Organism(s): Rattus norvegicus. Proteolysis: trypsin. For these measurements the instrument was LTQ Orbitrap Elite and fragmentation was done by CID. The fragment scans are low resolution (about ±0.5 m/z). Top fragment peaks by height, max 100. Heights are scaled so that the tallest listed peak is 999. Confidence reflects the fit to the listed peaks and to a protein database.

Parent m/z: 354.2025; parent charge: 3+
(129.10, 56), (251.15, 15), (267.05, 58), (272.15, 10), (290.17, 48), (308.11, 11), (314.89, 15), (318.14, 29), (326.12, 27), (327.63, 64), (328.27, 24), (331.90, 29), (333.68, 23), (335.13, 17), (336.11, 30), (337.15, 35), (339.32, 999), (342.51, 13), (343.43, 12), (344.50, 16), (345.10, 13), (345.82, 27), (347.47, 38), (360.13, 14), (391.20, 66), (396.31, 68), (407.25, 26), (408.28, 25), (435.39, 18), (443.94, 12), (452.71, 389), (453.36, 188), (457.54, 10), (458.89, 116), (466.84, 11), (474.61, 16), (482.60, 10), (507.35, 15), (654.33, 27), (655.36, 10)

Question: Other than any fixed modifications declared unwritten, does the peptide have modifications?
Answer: Yes. Modification list: carbamidomethylation on the N-terminus.

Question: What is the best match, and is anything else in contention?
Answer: [Carbamidomethyl]-VLHFFNVK, probability 0.85

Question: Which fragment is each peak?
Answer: 327.63: y5++, 396.31: y6++, 407.25: b3+, 452.71: y7++, 654.33: y5+, 655.36: y5+ M+1

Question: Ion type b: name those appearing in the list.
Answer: b3.

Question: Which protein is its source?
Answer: SEC24 homolog D, COPII coat complex component (ENSRNOG00000070921, A0A8I6AII2), residues 513 to 520 (not unique: other genes encoding it, 2).

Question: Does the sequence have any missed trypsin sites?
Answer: None present.

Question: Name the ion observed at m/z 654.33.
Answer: m/z 654.33 corresponds to y5+, i.e. the last 5 residues (FFNVK), charge 1+.